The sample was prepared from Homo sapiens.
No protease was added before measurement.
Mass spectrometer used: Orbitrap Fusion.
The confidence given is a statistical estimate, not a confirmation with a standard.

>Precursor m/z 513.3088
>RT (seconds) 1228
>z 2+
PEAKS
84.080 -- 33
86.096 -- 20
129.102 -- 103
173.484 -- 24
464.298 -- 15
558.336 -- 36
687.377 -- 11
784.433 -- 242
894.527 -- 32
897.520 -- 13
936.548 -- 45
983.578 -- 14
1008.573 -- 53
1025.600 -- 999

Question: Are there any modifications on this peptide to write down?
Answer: No, there is none to report.

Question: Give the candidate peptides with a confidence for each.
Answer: KLPESPKRA
Est. probability: 99%

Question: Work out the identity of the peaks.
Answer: 784.43 -> y7 | 558.34 -> y5 | 84.08 -> immonium K-NH3 | 86.10 -> immonium L/I | 897.52 -> y8 | 687.38 -> y6